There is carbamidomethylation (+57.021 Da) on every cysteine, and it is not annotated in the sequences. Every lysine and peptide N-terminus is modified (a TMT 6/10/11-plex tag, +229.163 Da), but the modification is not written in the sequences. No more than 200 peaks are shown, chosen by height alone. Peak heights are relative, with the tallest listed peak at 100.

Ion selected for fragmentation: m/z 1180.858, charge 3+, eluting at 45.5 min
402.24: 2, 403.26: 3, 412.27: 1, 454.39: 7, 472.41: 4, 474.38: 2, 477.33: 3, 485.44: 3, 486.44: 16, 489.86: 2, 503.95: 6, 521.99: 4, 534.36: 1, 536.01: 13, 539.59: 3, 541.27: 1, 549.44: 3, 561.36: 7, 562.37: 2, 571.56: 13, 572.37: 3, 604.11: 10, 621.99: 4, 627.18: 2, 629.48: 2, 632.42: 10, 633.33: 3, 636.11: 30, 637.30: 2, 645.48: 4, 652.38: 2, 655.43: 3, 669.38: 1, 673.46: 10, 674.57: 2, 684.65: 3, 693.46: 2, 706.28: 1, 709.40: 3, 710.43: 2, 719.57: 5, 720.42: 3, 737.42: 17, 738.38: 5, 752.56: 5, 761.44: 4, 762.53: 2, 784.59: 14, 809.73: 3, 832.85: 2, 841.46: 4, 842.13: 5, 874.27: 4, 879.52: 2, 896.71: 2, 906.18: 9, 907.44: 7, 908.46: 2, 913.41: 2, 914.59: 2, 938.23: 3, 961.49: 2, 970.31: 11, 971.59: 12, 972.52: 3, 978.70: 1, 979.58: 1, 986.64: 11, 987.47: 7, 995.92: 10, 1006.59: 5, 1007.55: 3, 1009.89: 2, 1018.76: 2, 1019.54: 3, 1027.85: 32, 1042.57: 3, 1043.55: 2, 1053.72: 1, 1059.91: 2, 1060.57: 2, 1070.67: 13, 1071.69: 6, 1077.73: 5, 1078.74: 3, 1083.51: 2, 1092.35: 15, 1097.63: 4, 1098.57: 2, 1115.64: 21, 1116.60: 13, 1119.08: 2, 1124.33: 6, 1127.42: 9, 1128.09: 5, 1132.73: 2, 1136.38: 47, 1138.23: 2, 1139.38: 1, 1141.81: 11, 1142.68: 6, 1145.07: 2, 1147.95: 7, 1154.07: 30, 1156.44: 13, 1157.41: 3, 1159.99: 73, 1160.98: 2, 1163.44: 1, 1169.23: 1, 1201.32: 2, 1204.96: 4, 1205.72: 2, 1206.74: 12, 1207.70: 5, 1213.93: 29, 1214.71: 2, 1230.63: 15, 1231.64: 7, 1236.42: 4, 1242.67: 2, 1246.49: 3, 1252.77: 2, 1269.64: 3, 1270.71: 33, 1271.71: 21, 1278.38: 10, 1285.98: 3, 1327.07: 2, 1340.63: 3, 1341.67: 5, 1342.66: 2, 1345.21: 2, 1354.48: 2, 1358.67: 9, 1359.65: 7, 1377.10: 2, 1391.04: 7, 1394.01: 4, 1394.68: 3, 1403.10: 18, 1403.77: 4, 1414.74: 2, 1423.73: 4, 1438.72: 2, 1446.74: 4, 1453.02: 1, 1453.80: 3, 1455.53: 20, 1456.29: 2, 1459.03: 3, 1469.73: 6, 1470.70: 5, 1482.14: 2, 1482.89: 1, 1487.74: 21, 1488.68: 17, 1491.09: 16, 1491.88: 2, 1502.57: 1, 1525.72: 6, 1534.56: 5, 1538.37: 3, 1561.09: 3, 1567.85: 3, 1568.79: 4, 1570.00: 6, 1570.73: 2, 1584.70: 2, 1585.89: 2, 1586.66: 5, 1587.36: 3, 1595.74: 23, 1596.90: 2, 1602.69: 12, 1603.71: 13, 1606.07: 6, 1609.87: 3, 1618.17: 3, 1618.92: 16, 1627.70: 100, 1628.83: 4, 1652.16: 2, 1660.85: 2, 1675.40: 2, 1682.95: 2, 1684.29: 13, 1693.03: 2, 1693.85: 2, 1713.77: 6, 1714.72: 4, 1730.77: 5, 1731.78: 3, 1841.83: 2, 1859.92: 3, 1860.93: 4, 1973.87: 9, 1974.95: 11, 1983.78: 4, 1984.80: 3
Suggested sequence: TAM[Oxidation]STPHVAEPAENEQDEQDEN[Ammonia-loss]GAEASADLR (70%)
Observed mass: 3539.552 Da
Ions assigned: {"403.26": "y3", "474.38": "y4", "561.36": "y5", "632.42": "y6", "761.44": "y7", "986.64": "y10", "1115.64": "y11", "1230.63": "y12", "1358.67": "y13", "1487.74": "y14", "1602.69": "y15", "1730.77": "y16", "1859.92": "y17", "1973.87": "y18", "1136.38": "y21²⁺", "1403.10": "y26²⁺", "402.24": "b2", "549.44": "b3", "737.42": "b5", "971.59": "b7", "486.44": "b7²⁺", "1070.67": "b8", "536.01": "b8²⁺", "1141.81": "b9", "571.56": "b9²⁺", "1270.71": "b10", "636.11": "b10²⁺", "1438.72": "b12", "1567.85": "b13", "784.59": "b13²⁺", "906.18": "b15²⁺", "970.31": "b16²⁺", "1027.85": "b17²⁺", "1092.35": "b18²⁺", "1156.44": "b19²⁺", "1213.93": "b20²⁺", "1278.38": "b21²⁺", "1455.53": "b25²⁺", "1491.09": "b26²⁺", "1340.63": "y13-H2O", "1341.67": "y13-NH3", "1469.73": "y14-H2O", "562.37": "y5 M+1", "633.33": "y6 M+1", "738.38": "b5 M+1", "762.53": "y7 M+1", "972.52": "b7 M+1", "1071.69": "b8 M+1", "1116.60": "y11 M+1", "1142.68": "b9 M+1", "1231.64": "y12 M+1", "1271.71": "b10 M+1", "1342.66": "y13-NH3 M+1", "1359.65": "y13 M+1", "1488.68": "y14 M+1", "1603.71": "y15 M+1", "1731.78": "y16 M+1", "1860.93": "y17 M+1", "1974.95": "y18 M+1"}

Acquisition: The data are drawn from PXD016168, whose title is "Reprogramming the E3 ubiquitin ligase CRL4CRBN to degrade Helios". The sample comes from Homo sapiens. Protein digestion was performed with trypsin. Instrument: Orbitrap Fusion Lumos; fragmentation: CID. The fragment scans are low resolution (about ±0.5 m/z).